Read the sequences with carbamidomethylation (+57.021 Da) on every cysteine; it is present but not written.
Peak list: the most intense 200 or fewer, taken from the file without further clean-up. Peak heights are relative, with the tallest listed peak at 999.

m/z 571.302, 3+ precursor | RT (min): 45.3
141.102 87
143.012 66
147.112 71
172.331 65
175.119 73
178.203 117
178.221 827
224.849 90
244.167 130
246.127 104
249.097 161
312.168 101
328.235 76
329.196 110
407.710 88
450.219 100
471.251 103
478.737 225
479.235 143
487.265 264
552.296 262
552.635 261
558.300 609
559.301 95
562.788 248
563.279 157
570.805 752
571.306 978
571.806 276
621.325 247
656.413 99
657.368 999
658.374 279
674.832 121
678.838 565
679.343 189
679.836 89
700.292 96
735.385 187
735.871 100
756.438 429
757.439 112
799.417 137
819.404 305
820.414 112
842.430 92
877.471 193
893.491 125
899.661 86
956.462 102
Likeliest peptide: K[+114.0429]LDYGQHVVAGTPGR [99%]
Modifications: a diglycine remnant of ubiquitin on K1; Molecular formula: C74H118N24O23; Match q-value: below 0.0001; Protein's organism: Homo sapiens; Measured neutral mass: 1710.884 Da
Explained peaks: 175.119: y1 | 312.168: y3-NH3 | 328.235: a2 | 329.196: y3 | 471.251: b3 | 478.737: b7²⁺ | 479.235: b7²⁺+i | 487.265: y5 | 558.300: y6 | 559.301: y6+i | 571.306: p³⁺ | 621.325: y12²⁺ | 657.368: y7 | 658.374: y7+i | 678.838: y13²⁺ | 679.343: y13²⁺+i | 735.385: y14²⁺ | 756.438: y8 | 757.439: y8+i | 819.404: b6 | 820.414: b6+i | 893.491: y9 | 956.462: b7

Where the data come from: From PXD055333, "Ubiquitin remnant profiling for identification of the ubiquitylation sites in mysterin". The sample derives from Homo sapiens. Conditions of this sample: strain: HEK293T; material: cells; genotype: mysterin ATPase mutant (K2426A/K2775A) overexpression; extract: K-ε-GG ubiquitin remnant peptide enrichment. Digestion of the proteins employed trypsin. The instrument in this experiment was Orbitrap Fusion Lumos; ions were fragmented by HCD.